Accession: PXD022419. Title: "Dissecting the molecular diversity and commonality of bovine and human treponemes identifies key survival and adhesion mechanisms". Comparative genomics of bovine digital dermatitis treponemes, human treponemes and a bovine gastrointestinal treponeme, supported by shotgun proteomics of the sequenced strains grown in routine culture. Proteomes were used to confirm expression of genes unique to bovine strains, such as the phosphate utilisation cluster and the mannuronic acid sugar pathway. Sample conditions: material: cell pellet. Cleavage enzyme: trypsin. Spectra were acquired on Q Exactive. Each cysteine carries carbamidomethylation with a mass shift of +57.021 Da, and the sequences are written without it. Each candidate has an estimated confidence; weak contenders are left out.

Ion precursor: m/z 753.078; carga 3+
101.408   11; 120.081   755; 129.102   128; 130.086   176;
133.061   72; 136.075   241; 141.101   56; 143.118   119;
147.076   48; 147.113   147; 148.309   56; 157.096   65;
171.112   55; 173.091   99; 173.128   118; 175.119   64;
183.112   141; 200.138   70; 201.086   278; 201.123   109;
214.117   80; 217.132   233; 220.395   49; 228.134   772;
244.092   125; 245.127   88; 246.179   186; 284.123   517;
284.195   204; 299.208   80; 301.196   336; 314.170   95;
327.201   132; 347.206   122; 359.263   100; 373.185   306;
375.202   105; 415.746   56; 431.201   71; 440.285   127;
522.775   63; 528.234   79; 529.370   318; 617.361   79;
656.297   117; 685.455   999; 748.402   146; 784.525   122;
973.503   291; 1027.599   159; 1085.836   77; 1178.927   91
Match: AGVFPADPFQSLDQVGVGLLVK (0.90)
Chemical formula: C105H165N25O30 | Share of listed intensity explained: 72% | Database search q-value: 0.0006 | Protein match: Pyruvate, phosphate dikinase (HMPREF9195_01459, A0AA87NQM2) | Order not shown by the fragments: A1-V3, P5-L12, D13-Q14, G16-V17, G18-L19
Explained peaks: y1 (147.11) | y2 (246.18) | y3 (359.26) | y5 (529.37) | y7 (685.46) | y8 (784.53) | y10 (1027.60) | b3 (228.13) | b4 (375.20) | y1-18 (129.10) | y1-17 (130.09) | a3 (200.14) | a4 (347.21) | internal GL-28 (143.12) | internal GV (157.10) | internal GL (171.11) | internal SL-28 (173.13) | internal SL-18 (183.11) | internal SL (201.12) | internal GVG (214.12) | internal FP-28 (217.13) | internal DQ (244.09) | internal FP (245.13) | internal PAD (284.12) | internal GLL (284.20) | internal GVGL (327.20) | internal PFQ (373.19) | internal PADPFQ (656.30) | imm F (120.08)